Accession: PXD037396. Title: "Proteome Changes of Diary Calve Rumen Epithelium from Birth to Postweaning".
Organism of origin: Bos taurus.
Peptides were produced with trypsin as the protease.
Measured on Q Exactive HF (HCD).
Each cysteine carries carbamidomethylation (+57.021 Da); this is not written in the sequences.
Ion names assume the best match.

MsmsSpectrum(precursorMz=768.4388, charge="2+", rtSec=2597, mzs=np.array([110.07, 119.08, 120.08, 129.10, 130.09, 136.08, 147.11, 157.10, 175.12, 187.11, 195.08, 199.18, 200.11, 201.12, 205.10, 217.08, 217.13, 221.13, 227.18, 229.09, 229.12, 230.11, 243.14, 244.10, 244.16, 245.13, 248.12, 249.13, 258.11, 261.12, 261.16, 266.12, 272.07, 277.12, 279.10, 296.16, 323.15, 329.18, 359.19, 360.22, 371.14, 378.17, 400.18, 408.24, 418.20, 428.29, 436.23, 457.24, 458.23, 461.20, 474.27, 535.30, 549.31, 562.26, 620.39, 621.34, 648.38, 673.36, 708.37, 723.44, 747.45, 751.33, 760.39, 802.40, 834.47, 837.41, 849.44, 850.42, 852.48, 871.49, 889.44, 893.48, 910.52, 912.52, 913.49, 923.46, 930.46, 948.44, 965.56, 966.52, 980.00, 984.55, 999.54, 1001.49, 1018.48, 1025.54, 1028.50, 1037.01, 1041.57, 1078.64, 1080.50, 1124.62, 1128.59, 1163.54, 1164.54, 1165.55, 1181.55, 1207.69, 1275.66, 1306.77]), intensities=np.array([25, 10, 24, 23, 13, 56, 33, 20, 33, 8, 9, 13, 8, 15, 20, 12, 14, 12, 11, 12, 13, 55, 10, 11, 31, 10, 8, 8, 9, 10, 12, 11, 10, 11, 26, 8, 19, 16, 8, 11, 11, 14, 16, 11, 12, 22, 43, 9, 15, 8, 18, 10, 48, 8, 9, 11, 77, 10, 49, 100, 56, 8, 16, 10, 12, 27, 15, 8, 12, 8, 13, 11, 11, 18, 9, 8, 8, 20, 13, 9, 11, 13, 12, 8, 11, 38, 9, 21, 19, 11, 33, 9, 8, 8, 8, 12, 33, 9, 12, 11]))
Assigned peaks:
y7 723.44
b2 230.11
y1 147.11
y1-H2O 129.10
y4 428.29
b3 329.18
b4 458.23
y9 965.56
y1-NH3 130.09
y8-H2O 834.47
y8 852.48
y12 1306.77
y10 1078.64
y11 1207.69
Best candidate: TQVELLEPPTPALK (confidence 0.99)
Modifications: none | Theoretical neutral mass: 1534.8607 Da | Matched intensity: 20% | Backbone bonds with an ion: 8 of 13 | From protein: Glycogen [starch] synthase, muscle (GYS1, A7MB78) | Position in protein: 75-88 | Stretches of unproven order: T1-Q2, P8-T10, P11-L13